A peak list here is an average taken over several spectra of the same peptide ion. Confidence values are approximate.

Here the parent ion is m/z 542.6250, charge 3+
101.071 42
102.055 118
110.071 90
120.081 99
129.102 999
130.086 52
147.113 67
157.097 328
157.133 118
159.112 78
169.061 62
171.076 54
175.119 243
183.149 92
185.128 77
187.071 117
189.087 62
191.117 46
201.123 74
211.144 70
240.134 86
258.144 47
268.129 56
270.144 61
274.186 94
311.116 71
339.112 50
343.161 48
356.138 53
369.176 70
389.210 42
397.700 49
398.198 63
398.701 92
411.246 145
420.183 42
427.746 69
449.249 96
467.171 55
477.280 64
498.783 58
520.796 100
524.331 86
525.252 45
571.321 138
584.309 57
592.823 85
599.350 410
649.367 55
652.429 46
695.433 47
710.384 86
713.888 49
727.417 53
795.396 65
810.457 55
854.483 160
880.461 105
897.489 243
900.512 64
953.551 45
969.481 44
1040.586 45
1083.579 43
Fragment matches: 175.119 y1, 274.186 y2, 411.246 y3, 524.331 y4, 652.429 y5, 854.483 y7, 427.746 y7 2+, 953.551 y8, 477.280 y8 2+, 1040.586 y9, 520.796 y9 2+, 571.321 y10 2+, 649.367 y12 2+, 713.888 y13 2+, 240.134 int GVT-H2O, 258.144 int GVT, 102.055 immonium E, 110.071 immonium H
Sequence: (+43.01)-GVEGVTSVSDKLHVR
Confidence: 90%
Could also be: GVEGVTSVSDK(+43.01)LHVR, probability 5%
Positional isomers that this scan does not fully resolve.
Monoisotopic mass: 1624.8533 Da | Intensity explained: 26% | Cleavages seen: 11 of 14 | Organism: Escherichia coli | Order not fixed by the main ion series: G1-V2, G4-V5, S9-D10

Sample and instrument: The biological material was derived from Escherichia coli. Fragmentation used: HCD.